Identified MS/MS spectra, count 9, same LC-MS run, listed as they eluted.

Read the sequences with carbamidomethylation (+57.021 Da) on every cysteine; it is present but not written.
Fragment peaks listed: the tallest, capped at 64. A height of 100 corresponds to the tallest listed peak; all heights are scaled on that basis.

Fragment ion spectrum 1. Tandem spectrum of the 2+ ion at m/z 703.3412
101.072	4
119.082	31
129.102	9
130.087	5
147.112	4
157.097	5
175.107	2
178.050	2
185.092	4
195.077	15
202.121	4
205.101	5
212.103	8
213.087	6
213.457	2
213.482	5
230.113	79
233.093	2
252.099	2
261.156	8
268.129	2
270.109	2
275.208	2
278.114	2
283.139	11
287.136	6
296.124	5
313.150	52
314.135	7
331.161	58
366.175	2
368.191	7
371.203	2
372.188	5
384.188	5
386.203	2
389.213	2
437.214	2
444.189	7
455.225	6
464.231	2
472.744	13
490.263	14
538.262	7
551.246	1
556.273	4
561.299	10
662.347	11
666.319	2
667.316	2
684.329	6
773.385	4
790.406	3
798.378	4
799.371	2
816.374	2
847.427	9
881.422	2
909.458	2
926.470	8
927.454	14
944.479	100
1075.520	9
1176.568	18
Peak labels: 147.112 y1 +K; 261.156 y2 +N; 389.213 y3 +Q; 490.263 y4 +T; 561.299 y5 +A; 662.347 y6 +T; 790.406 y7 +Q; 847.427 y8 +G; 944.479 y9 +P; 472.744 y9^2+; 1075.520 y10 +M; 538.262 y10^2+; 1176.568 y11 +T; 230.113 b2 +TQ; 331.161 b3 +T; 129.102 y1-H2O; 130.087 y1-NH3; 371.203 y3-H2O; 372.188 y3-NH3; 773.385 y7-NH3; 926.470 y9-H2O; 927.454 y9-NH3; 464.231 y9-NH3^2+; 212.103 b2-H2O; 213.087 b2-NH3; 313.150 b3-H2O; 314.135 b3-NH3; 444.189 b4-H2O; 202.121 a2; 205.101 internal-TM-CO; 233.093 internal-TM; 283.139 internal-PGQ; 287.136 internal-GQT; 384.188 internal-PGQT; 455.225 internal-PGQTA; 556.273 internal-PGQTAT; 101.072 Imm-Q
Top hit: TQTMPGQTATQNK (0.99)
Modifications: none
Monoisotopic mass: 1404.6667 Da
Mass error: +0.8 ppm
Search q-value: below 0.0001

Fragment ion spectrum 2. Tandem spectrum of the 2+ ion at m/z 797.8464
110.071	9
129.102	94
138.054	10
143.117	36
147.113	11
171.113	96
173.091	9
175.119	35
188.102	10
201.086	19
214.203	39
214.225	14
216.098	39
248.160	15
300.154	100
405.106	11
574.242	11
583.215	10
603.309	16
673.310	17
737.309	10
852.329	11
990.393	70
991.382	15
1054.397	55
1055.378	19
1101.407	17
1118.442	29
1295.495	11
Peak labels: 175.119 y1 +R; 574.242 y4 +HM(+15.99)D; 737.309 y5 +Y; 852.329 y6 +D; 1054.397 y8 +SD; 171.113 b2 +VA; 300.154 b3 +E; 990.393 y8-CH4SO; 1118.442 y9-CH4SO; 583.215 y9-NH3^2+; 143.117 a2; 173.091 internal-AE-CO; 188.102 internal-QS-CO; 201.086 internal-AE; 216.098 internal-QS; 110.071 Imm-H
Top hit: VAELQSDDYHM(+15.99)DR (0.99)
Modifications: oxidation on M11
Monoisotopic mass: 1593.6729 Da
Mass error: +3.3 ppm
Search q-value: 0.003

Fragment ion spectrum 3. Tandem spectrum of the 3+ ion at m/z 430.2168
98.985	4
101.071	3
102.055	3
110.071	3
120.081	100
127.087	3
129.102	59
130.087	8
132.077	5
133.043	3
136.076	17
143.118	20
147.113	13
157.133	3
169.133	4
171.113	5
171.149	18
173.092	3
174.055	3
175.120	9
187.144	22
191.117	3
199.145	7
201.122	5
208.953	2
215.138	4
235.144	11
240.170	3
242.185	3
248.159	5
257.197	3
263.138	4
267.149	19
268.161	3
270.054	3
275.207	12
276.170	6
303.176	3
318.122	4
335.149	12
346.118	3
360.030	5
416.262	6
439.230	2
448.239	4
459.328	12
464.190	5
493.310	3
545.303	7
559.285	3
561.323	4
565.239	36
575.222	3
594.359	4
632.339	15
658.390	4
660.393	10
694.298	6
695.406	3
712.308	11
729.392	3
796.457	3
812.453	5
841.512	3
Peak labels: 147.113 y1 +K; 275.207 y2 +K; 493.310 y4 +AF; 594.359 y5 +T; 695.406 y6 +T; 796.457 y7 +T; 346.118 b3 +NCA; 129.102 y1-H2O; 130.087 y1-NH3; 257.197 y2-H2O; 318.122 a3; 120.081 Imm-F; 133.043 Imm-C(cam)
Top hit: NCAFTTTAFKK (0.99)
Modifications: only the fixed ones
Monoisotopic mass: 1287.6282 Da
Mass error: +0.3 ppm
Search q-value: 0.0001

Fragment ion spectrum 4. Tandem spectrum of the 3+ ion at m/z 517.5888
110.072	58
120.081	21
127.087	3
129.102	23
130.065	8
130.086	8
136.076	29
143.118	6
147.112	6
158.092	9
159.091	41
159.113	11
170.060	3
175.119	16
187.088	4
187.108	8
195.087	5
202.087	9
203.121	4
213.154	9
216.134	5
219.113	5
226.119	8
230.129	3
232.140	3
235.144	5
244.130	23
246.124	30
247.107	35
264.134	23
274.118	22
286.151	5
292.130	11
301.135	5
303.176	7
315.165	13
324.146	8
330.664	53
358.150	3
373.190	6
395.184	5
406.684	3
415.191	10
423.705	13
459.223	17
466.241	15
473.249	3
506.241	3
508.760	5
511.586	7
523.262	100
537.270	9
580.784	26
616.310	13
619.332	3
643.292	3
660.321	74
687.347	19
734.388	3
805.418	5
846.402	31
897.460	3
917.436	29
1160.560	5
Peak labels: 175.119 y1 +R; 232.140 y2 +G; 303.176 y3 +A; 466.241 y4 +Y; 523.262 y5 +G; 660.321 y6 +H; 330.664 y6^2+; 846.402 y7 +W; 423.705 y7^2+; 917.436 y8 +A; 459.223 y8^2+; 508.760 y9^2+ +V; 537.270 y10^2+ +G; 1160.560 y11 +S; 580.784 y11^2+; 292.130 b2 +QY; 158.092 y1-NH3; 286.151 y3-NH3; 506.241 y5-NH3; 643.292 y6-NH3; 415.191 y7-NH3^2+; 274.118 b2-H2O; 373.190 b3-H2O; 616.310 b6-H2O; 687.347 b7-H2O; 264.134 a2; 511.586 precursor-H2O^3+; 159.113 internal-VS-CO; 187.108 internal-VS; 195.087 internal-HG; 226.119 internal-VSG-H2O; 244.130 internal-VSG; 315.165 internal-SGVA; 324.146 internal-WH; 358.150 internal-HGY; 395.184 internal-AWH; 110.072 Imm-H; 136.076 Imm-Y; 159.091 Imm-W
Top hit: QYVSGVAWHGYAGR (0.99)
Modifications: none
Monoisotopic mass: 1549.7426 Da
Mass error: +1.3 ppm
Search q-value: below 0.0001

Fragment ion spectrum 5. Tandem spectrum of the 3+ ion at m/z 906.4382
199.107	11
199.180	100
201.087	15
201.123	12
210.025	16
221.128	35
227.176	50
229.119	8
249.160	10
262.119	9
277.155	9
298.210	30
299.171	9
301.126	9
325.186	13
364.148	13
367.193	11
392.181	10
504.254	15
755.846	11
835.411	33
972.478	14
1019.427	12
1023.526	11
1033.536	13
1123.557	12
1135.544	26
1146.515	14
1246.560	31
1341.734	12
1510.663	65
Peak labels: 367.193 y3 +YGK; 504.254 y4 +H; 835.411 y7 +SIM; 972.478 y8 +H; 1135.544 y9 +Y; 1510.663 y12 +PYD; 755.846 y12^2+; 227.176 b2 +LI; 298.210 b3 +A; 199.180 a2; 201.087 internal-AE; 201.123 internal-SI; 229.119 internal-LD; 249.160 internal-YL-CO; 262.119 internal-FN; 277.155 internal-YL; 301.126 internal-YH; 364.148 internal-AEY; 392.181 internal-YLD
Top hit: LIAEYLDFNKPYDYHSIMHYGK (0.90)
Modifications: none
Monoisotopic mass: 2716.2996 Da
Mass error: -2.5 ppm
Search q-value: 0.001

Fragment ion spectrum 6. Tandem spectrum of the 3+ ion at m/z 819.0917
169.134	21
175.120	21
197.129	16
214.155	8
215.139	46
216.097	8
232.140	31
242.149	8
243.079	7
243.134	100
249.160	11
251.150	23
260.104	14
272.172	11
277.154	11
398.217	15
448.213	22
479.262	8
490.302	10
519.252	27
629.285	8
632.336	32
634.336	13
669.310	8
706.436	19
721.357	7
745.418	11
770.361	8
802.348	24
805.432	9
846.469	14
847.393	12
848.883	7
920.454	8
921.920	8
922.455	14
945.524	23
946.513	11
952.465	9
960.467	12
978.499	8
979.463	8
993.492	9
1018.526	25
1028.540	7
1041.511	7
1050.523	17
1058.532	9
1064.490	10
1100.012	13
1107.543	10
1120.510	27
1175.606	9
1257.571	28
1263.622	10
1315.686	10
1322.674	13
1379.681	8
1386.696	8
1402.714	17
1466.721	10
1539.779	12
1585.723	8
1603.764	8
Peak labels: 175.120 y1 +R; 448.213 y4 +GSE; 519.252 y5 +A; 632.336 y6 +L; 745.418 y7 +L; 846.469 y8 +T; 993.492 y9 +M(+15.99); 1379.681 y13; 1466.721 y14 +S; 1603.764 y15 +H; 952.465 y19^2+; 1050.523 y21^2+ +PV; 243.134 b2 +LE; 216.097 y4-NH3^2+; 1402.714 y14-CH4SO; 1539.779 y15-CH4SO; 1018.526 y21-CH4SO^2+; 1041.511 y21-H2O^2+; 1315.686 b14-H2O; 215.139 a2; 242.149 internal-LAG
Top hit: LEIPVGGSVHSSGIEM(+15.99)TLLAGSER (0.99)
Modifications: oxidation on M16
Monoisotopic mass: 2454.2424 Da
Mass error: +4.4 ppm
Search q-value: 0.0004

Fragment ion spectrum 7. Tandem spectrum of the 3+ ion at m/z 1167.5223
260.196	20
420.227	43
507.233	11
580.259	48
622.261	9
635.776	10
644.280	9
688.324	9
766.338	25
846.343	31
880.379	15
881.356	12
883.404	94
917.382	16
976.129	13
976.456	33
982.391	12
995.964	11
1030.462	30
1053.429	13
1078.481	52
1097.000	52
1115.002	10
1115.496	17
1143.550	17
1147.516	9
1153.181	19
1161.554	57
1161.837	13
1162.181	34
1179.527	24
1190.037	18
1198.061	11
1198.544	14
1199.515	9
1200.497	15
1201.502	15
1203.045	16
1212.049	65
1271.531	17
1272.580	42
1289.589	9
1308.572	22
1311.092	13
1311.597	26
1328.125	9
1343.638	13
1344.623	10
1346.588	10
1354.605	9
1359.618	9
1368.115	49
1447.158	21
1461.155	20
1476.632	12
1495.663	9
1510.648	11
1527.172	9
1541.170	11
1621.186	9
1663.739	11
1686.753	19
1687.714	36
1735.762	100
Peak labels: 260.196 y2 +LK; 420.227 y3 +C; 580.259 y4 +C; 766.338 y5 +W; 880.379 y6 +N; 1078.481 y8 +PT; 1179.527 y9 +T; 1308.572 y10 +E; 1510.648 y12 +SD; 883.404 y14^2+ +VR; 1115.002 y18^2+; 1328.125 y22^2+; 846.343 b7; 917.382 b8 +A; 1030.462 b9 +I; 1143.550 b10 +I; 1272.580 b11 +E; 1343.638 b12 +A; 1735.762 b15 +YND; 995.964 b17^2+ +VR; 1097.000 b19^2+ +SD; 1212.049 b21^2+ +ET; 1311.092 b23^2+ +PT; 1368.115 b24^2+ +N; 1461.155 b25^2+ +W; 1541.170 b26^2+ +C; 1621.186 b27^2+ +C; 1203.045 b21-H2O^2+; 1161.837 precursor-NH3^3+; 1115.496 y18^2+ 13C; 1162.181 precursor-NH3^3+ 13C; 1311.597 b23^2+ 13C
Top hit: (+42.01)-ANMTDRDAIIEAYNDVRSDETPTNWCCLK (0.99)
Modifications: acetylation on the N-terminus
Monoisotopic mass: 3499.5443 Da
Mass error: +0.2 ppm
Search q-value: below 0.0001

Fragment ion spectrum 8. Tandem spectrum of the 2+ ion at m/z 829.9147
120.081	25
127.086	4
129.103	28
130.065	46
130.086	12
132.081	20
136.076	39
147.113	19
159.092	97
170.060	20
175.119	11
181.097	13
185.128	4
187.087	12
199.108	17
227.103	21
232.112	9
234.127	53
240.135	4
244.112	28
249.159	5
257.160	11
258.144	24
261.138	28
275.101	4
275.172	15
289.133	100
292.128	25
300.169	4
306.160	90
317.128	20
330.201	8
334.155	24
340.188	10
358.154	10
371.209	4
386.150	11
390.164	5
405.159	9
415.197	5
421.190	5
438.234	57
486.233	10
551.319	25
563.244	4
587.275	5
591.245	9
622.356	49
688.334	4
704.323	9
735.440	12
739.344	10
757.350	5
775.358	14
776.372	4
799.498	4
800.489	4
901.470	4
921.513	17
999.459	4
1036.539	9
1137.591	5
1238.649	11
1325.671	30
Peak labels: 147.113 y1 +K; 275.172 y2 +Q; 438.234 y3 +Y; 551.319 y4 +I; 622.356 y5 +A; 735.440 y6 +I; 921.513 y7 +W; 1036.539 y8 +D; 1137.591 y9 +T; 1238.649 y10 +T; 1325.671 y11 +S; 334.155 b2 +WF; 421.190 b3 +S; 129.103 y1-H2O; 130.086 y1-NH3; 257.160 y2-H2O; 258.144 y2-NH3; 306.160 a2; 185.128 internal-IA; 292.128 internal-YQ; 300.169 internal-WI; 371.209 internal-WIA; 405.159 internal-STTD; 415.197 internal-DWI; 486.233 internal-DWIA; 120.081 Imm-F; 136.076 Imm-Y; 159.092 Imm-W
Top hit: WFSTTDWIAIYQK (0.99)
Modifications: none
Monoisotopic mass: 1657.8140 Da
Mass error: +0.5 ppm
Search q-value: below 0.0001

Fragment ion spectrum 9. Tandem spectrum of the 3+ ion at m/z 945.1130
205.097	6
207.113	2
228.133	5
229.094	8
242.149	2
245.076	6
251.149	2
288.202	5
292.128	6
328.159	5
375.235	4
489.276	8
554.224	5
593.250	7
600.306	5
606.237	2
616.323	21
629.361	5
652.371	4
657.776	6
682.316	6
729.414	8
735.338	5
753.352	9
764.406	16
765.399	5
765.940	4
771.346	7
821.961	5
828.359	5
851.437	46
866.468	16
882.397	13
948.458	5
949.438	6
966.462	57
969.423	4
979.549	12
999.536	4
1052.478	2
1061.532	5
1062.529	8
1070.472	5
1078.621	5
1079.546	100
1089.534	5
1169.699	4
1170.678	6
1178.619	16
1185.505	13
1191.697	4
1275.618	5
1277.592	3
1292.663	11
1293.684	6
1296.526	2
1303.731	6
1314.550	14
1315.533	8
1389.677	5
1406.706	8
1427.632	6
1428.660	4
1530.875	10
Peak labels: 288.202 y2 +LR; 375.235 y3 +S; 489.276 y4 +N; 764.406 y6 +FQ; 851.437 y7 +S; 966.462 y8 +D; 1079.546 y9 +L; 1178.619 y10 +V; 1292.663 y11 +N; 1406.706 y12 +N; 205.097 b2 +FG; 292.128 b3 +S; 554.224 b5 +FD; 682.316 b6 +K; 753.352 b7 +A; 882.397 b8 +E; 969.423 b9 +S; 1070.472 b10 +T; 1185.505 b11 +D; 593.250 b11^2+; 1314.550 b12 +E; 657.776 b12^2+; 1427.632 b13 +L; 771.346 b14^2+ +N; 828.359 b15^2+ +N; 600.306 y5-NH3; 948.458 y8-H2O; 949.438 y8-NH3; 1061.532 y9-H2O; 1062.529 y9-NH3; 1275.618 y11-NH3; 1389.677 y12-NH3; 735.338 b7-H2O; 1052.478 b10-H2O; 1296.526 b12-H2O; 228.133 internal-LN; 229.094 internal-NN; 245.076 internal-DE; 328.159 internal-NNV
Top hit: FGSFDKAESTDELNNVLDSFQNSLR (0.99)
Modifications: none
Monoisotopic mass: 2832.3202 Da
Mass error: -1.1 ppm
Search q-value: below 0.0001

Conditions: Organism(s): Dreissena polymorpha. Enzyme used for proteolysis: trypsin. The peptides were measured on Q Exactive.